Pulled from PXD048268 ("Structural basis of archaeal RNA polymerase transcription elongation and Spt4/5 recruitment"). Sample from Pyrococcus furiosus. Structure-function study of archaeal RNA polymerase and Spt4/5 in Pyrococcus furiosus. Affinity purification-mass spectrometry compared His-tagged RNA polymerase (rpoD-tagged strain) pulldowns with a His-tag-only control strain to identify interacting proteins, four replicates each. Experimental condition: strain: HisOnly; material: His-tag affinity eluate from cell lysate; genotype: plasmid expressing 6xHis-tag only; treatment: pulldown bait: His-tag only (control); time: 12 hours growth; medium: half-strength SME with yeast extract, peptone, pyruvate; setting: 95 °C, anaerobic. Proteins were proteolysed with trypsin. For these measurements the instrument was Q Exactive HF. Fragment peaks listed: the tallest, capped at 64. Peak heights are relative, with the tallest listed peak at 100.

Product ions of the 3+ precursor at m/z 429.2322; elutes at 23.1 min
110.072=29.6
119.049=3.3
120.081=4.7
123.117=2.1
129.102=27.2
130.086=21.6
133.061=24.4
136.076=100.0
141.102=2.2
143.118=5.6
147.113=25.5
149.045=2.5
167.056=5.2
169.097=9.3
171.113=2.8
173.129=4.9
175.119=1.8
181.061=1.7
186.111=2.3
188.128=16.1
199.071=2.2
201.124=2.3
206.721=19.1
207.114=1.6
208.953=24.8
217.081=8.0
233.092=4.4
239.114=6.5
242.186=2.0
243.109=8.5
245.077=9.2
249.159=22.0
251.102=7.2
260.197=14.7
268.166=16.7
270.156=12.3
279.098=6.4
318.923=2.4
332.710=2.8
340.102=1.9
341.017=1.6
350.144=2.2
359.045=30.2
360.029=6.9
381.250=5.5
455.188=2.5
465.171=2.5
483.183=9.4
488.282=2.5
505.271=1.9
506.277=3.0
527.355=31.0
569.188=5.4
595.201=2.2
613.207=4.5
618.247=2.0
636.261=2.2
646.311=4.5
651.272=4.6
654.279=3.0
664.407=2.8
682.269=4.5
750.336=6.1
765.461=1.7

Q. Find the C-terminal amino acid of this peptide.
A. K, lysine.

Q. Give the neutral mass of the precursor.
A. 1284.675 Da, the result of (m/z minus 1.00728) times 3.

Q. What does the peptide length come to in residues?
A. Residue count: 11.

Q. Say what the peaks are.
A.
147.113: y1 +K
260.197: y2 +L
527.355: y5 +PAV
332.710: y6^2+ +H
765.461: y7 +T
505.271: y9^2+ +DE
129.102: y1-H2O
130.086: y1-NH3
242.186: y2-H2O
249.159: a2
141.102: int. PA-CO
143.118: int. AV-CO
169.097: int. PA
171.113: int. AV
217.081: int. DE-CO
239.114: int. TH
245.077: int. DE
251.102: int. YD-CO
268.166: int. PAV
279.098: int. YD
381.250: int. PAVL
483.183: int. DETH
110.072: imm(H)
136.076: imm(Y)

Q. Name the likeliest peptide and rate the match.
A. {"LYDETHPAVLK": "secure, 99%"}